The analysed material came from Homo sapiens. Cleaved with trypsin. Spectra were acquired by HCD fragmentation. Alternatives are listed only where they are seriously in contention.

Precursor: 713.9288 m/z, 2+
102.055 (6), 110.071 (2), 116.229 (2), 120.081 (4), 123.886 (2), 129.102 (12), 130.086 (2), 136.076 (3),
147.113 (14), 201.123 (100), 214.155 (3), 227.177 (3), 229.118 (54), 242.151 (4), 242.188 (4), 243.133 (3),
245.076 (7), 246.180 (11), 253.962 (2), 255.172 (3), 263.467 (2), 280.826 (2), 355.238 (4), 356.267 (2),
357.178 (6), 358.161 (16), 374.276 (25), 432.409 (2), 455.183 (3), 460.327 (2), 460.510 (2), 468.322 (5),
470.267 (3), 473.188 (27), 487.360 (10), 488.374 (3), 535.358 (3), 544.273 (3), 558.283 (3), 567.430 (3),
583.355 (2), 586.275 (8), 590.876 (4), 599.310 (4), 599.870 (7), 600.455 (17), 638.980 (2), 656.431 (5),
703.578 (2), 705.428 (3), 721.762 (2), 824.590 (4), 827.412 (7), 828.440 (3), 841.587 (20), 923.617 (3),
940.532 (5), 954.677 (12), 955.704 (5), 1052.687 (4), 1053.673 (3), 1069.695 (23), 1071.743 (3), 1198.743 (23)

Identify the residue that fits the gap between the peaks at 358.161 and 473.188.
The separation is 115.027, consistent with aspartate (D) at residue mass 115.027.

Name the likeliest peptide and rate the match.
* DLEDLQILIKVK, 0.99

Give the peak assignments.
[(102.055, "E immonium"), (129.102, "y1-H2O"), (130.086, "y1-NH3"), (147.113, "y1"), (201.123, "a2"), (214.155, "int. LQ-CO"), (227.177, "int. IL"), (229.118, "b2"), (242.151, "int. LQ"), (242.188, "int. IK"), (243.133, "int. LE"), (245.076, "int. ED"), (246.180, "y2"), (356.267, "y3-H2O"), (357.178, "int. DLQ"), (358.161, "b3"), (374.276, "y3"), (455.183, "b4-H2O"), (468.322, "int. LQIL"), (473.188, "b4"), (487.360, "y4"), (535.358, "y9++"), (586.275, "b5"), (590.876, "y10-H2O++"), (599.870, "y10++"), (827.412, "b7"), (841.587, "y7"), (954.677, "y8"), (1069.695, "y9"), (1198.743, "y10")]

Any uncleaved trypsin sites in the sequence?
missed=1; after K10.

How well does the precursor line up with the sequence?
Computed m/z 713.9294, giving -0.9 ppm error.